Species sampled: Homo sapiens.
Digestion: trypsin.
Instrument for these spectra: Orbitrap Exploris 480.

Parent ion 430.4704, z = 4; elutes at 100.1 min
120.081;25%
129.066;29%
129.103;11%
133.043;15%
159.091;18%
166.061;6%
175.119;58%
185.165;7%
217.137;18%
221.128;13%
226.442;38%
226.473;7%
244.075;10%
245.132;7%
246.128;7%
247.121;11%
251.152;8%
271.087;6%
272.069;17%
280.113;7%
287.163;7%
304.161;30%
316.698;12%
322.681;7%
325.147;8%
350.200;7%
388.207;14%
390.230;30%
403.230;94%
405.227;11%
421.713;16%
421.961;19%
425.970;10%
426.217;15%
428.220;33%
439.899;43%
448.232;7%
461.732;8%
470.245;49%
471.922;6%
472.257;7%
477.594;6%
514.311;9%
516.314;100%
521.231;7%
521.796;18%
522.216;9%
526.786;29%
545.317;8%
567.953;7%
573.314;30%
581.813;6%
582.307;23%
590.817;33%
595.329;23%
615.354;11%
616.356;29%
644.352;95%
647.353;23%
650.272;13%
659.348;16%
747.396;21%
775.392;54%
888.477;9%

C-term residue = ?
R (arginine).

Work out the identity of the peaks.
175.119 = y1 +R, 316.698 = y5++, 390.230 = y6++ +F, 470.245 = y7++ +C[Carbamidomethyl], 526.786 = y8++ +L, 590.817 = y9++ +Q, 659.348 = y10++ +H, 439.899 = y10+++, 477.594 = y11+++ +I, 514.311 = y4-NH3, 615.354 = y5-NH3, 461.732 = y7-NH3++, 581.813 = y9-H2O++, 582.307 = y9-NH3++, 271.087 = b2-H2O, 272.069 = b2-NH3, 521.231 = b4-H2O, 522.216 = b4-NH3, 650.272 = b5-NH3, 325.147 = b5-H2O++, 425.970 = precursor-H2O++++, 426.217 = precursor-NH3++++, 120.081 = Imm-F, 133.043 = Imm-C(cam)

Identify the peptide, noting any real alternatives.
QC[Carbamidomethyl]IHQLC[Carbamidomethyl]FTSLRR
Est. probability: 0.99
Probably mixed in: TFRPAAMLVER, charge 3, m/z 430.90; its peaks: 304.161 = y2, 403.230 = y3, 405.227 = b3, 516.314 = y4, 573.314 = b5, 644.352 = b6, 647.353 = y5, 775.392 = b7, 888.477 = b8